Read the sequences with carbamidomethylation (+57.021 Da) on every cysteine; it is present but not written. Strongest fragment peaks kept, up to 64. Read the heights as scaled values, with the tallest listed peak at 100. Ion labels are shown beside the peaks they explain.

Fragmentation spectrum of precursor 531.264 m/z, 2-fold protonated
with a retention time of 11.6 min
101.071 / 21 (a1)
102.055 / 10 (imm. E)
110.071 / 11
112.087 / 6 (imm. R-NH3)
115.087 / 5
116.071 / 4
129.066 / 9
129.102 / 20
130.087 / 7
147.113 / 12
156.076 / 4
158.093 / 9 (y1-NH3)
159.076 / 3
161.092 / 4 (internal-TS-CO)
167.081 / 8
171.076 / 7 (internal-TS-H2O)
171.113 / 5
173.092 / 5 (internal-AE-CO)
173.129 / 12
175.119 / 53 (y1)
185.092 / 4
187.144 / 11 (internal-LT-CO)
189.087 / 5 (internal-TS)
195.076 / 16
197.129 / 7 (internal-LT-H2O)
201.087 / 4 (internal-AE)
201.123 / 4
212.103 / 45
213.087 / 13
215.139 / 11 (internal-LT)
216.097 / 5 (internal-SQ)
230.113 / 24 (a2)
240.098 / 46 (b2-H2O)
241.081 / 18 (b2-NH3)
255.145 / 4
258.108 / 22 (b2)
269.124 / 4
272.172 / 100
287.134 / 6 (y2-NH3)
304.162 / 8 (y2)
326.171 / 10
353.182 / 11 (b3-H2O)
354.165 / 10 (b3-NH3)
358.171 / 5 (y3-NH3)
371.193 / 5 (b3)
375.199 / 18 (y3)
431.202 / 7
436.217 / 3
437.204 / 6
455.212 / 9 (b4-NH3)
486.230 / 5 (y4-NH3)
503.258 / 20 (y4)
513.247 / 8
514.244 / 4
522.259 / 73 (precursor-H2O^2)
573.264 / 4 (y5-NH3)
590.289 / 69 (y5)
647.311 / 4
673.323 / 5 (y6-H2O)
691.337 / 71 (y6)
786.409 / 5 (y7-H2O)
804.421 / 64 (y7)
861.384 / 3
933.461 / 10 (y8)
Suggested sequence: QELTSQAER 99%
Mods: none
Share of listed intensity explained: 67%
Source protein: Nuclear mitotic apparatus protein 1 (NUMA1, Q14980)
Residues: 1313-1321
Organism: Homo sapiens
Neutral mass: 1060.513 Da

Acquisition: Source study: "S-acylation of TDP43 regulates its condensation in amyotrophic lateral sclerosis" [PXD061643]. The sample under study is from Homo sapiens. Conditions of this sample: strain: SH-SY5Y; material: cells; genotype: TurboID-TDP43 wild type; extract: streptavidin pull-down. Digestion protease: trypsin. Spectra from Q Exactive, fragmentation method HCD.